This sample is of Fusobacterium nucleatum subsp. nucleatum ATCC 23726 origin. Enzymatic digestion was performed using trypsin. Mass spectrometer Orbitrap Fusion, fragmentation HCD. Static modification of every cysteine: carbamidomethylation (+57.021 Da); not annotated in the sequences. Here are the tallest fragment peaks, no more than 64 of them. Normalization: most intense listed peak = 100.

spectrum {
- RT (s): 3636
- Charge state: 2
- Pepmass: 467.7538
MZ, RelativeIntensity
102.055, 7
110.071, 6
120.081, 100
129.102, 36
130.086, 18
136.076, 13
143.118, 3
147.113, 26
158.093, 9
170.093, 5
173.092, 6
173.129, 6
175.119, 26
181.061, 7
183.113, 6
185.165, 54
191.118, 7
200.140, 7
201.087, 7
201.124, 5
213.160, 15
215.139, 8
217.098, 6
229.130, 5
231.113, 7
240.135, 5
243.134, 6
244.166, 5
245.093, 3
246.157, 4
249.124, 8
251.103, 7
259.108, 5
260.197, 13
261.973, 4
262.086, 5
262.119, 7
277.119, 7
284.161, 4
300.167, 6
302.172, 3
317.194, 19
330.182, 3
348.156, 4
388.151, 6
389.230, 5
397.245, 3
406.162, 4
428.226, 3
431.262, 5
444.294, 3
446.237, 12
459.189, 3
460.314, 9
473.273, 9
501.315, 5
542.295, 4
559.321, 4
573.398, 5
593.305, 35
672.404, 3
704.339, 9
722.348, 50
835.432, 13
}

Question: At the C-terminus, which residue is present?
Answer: The residue is arginine (R).

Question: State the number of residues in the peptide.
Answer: It has 8 residues.

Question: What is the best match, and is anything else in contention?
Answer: VLEFEAAR, 99%

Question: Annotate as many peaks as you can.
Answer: imm(E) = 102.055, imm(F) = 120.081, y1-17 = 158.093, internal-EA-28 = 173.092, y1 = 175.119, a2 = 185.165, internal-EA = 201.087, b2 = 213.160, internal-LE-28 = 215.139, y2-17 = 229.130, internal-LE = 243.134, y2 = 246.157, internal-EF-28 = 249.124, internal-EF-18 = 259.108, internal-EF = 277.119, y3-17 = 300.167, y3 = 317.194, internal-FEA = 348.156, internal-EFE-18 = 388.151, internal-EFE = 406.162, y4-18 = 428.226, y4 = 446.237, y5 = 593.305, y6-18 = 704.339, y6 = 722.348, y7 = 835.432